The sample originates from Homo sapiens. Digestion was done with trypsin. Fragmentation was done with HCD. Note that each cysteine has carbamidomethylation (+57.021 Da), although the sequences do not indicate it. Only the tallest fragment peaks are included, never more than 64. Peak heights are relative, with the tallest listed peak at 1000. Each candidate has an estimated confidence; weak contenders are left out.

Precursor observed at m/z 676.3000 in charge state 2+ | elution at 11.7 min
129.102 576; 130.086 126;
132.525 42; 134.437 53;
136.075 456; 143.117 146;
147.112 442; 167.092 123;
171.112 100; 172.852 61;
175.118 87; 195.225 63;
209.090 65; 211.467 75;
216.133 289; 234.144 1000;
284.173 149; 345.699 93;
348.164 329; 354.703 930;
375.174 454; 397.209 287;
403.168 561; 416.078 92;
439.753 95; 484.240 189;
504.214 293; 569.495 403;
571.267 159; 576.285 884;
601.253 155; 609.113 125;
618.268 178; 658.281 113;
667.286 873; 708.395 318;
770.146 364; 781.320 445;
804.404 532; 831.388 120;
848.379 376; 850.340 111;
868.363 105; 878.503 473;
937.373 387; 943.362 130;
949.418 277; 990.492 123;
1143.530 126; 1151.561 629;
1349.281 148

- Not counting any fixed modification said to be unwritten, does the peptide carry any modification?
  The answer is yes: cyclisation to pyroglutamate on the N-terminus.

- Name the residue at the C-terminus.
  K = lysine.

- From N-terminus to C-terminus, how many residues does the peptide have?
  The peptide is 12 residues long.

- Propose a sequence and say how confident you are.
  (-17.03)-QPGHTNYSSYSK (probable)

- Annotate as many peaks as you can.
  234.144: y2
667.286: p-H2O^2+
129.102: y1-H2O
403.168: b4
136.075: imm Y
375.174: a4
781.320: b7
147.112: y1
937.373: b9-H2O
848.379: y7
504.214: b5
216.133: y2-H2O
397.209: y3
949.418: y8
484.240: y4
618.268: b6
571.267: y5
130.086: y1-NH3
850.340: b8-H2O
868.363: b8
209.090: b2

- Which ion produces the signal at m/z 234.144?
  The peak at m/z 234.144 is y2: the last 2 residues (SK), charge 1+.

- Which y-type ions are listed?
  y1, y2, y3, y4, y5, y7 and y8.